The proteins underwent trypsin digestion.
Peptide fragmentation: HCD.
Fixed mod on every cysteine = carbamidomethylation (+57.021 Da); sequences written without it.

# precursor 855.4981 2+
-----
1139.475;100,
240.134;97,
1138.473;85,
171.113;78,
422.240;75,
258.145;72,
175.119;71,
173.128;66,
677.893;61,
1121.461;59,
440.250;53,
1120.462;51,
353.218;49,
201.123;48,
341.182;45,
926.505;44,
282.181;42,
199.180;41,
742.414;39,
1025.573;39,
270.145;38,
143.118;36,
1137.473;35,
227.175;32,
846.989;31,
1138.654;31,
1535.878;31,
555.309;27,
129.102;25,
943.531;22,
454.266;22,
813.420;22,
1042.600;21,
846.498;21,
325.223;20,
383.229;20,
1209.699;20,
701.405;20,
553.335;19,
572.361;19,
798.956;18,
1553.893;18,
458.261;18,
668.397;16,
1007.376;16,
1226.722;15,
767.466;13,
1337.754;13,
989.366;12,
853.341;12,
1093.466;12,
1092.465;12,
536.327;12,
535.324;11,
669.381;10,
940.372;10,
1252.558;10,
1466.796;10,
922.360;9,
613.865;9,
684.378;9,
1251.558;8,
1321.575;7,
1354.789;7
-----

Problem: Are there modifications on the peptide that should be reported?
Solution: No modification to report.

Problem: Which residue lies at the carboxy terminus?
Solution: It is arginine (R).

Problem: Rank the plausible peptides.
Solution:
#1 LLEQALVIEEQLRR (confident, 99%)

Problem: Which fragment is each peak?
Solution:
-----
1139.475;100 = none,
240.134;97 = none,
1138.473;85 = none,
171.113;78 = none,
422.240;75 = none,
258.145;72 = none,
175.119;71 = y1+,
173.128;66 = none,
677.893;61 = y11++,
1121.461;59 = none,
440.250;53 = none,
1120.462;51 = none,
353.218;49 = none,
201.123;48 = none,
341.182;45 = none,
926.505;44 = y7-NH3+,
282.181;42 = none,
199.180;41 = a2+,
742.414;39 = y12++,
1025.573;39 = y8-NH3+,
270.145;38 = none,
143.118;36 = none,
1137.473;35 = none,
227.175;32 = b2+,
846.989;31 = parent-NH3++,
1138.654;31 = none,
1535.878;31 = b13+,
555.309;27 = b5+,
129.102;25 = none,
943.531;22 = y7+,
454.266;22 = none,
813.420;22 = y6-NH3+,
1042.600;21 = y8+,
846.498;21 = parent-H2O++,
325.223;20 = none,
383.229;20 = none,
1209.699;20 = y10-NH3+,
701.405;20 = y5+,
553.335;19 = none,
572.361;19 = y4+,
798.956;18 = y13++,
1553.893;18 = none,
458.261;18 = none,
668.397;16 = b6+,
1007.376;16 = none,
1226.722;15 = y10+,
767.466;13 = b7+,
1337.754;13 = y11-NH3+,
989.366;12 = none,
853.341;12 = none,
1093.466;12 = none,
1092.465;12 = none,
536.327;12 = none,
535.324;11 = none,
669.381;10 = y11-NH3++,
940.372;10 = none,
1252.558;10 = none,
1466.796;10 = y12-NH3+,
922.360;9 = none,
613.865;9 = y10++,
684.378;9 = y5-NH3+,
1251.558;8 = none,
1321.575;7 = none,
1354.789;7 = y11+
-----

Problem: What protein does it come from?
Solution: Chromodomain-helicase-DNA-binding protein 5 (CHD5, Q8TDI0), residues 1795 to 1808 (shared; other genes: 2).

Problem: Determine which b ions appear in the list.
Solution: b2, b5, b6, b7 and b13.